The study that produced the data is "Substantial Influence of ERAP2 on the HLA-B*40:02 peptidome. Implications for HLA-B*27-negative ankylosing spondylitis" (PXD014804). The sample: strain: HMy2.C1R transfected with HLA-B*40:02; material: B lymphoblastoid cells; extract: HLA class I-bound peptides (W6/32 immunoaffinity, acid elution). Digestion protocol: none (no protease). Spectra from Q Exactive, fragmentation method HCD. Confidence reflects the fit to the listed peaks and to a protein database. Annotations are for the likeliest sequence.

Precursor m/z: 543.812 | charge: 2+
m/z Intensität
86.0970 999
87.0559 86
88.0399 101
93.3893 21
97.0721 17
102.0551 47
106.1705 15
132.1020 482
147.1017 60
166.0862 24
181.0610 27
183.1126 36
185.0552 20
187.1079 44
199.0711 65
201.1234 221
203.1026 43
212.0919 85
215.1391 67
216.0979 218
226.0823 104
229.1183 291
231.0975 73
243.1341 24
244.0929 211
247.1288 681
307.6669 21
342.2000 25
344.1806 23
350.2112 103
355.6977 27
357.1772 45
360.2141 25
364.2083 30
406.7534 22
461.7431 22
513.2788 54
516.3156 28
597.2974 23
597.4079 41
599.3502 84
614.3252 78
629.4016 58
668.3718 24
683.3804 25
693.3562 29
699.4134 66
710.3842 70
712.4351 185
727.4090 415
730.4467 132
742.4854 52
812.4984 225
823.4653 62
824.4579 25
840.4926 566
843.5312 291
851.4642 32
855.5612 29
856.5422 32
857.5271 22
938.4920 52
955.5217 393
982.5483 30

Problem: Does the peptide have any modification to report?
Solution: No, there is none to report.

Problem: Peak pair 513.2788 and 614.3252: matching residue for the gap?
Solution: The distance between the peaks is 101.0464, which fits the residue mass of threonine (T), 101.0477.

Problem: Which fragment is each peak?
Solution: y1 132.10, y2 247.13, y3 360.21, y6 730.45, y7 843.53, b2 244.09, b3 357.18, b4 513.28, b5 614.33, b5^2+ 307.67, b6 727.41, b6^2+ 364.21, b7 840.49, b8 955.52, y2-H2O 229.12, y3-H2O 342.20, y6-H2O 712.44, b2-H2O 226.08, b5-NH3 597.30, b6-NH3 710.38, b6-NH3^2+ 355.70, b7-NH3 823.47, b8-NH3 938.49, a1 87.06, a2 216.10, a6 699.41, a7 812.50, internal TL 215.14, internal EI 243.13, L/I immonium 86.10, D immonium 88.04, E immonium 102.06

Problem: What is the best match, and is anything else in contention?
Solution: NEIRTLIDL
Certainty: near certain

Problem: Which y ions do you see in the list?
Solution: y1, y2, y3, y6 and y7.